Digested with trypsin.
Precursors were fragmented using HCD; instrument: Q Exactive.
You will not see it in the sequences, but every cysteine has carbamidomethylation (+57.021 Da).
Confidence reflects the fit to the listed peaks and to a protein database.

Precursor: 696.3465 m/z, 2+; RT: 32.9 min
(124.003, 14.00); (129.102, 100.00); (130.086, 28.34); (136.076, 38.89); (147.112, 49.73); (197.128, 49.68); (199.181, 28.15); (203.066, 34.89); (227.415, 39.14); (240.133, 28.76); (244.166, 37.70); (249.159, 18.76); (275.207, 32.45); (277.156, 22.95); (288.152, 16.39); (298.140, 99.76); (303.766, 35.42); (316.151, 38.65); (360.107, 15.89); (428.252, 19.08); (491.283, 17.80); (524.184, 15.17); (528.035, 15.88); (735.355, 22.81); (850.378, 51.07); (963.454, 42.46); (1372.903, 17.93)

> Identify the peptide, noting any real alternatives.
1. DSIILDDESEKK [confident]

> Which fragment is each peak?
{"147.11": "y1", "275.21": "y2", "491.28": "y4", "735.36": "y6", "850.38": "y7", "963.45": "y8", "203.07": "b2", "316.15": "b3", "129.10": "y1-H2O", "130.09": "y1-NH3", "298.14": "b3-H2O", "288.15": "a3"}

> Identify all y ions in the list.
y1, y2, y4, y6, y7 and y8.

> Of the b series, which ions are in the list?
b2 and b3.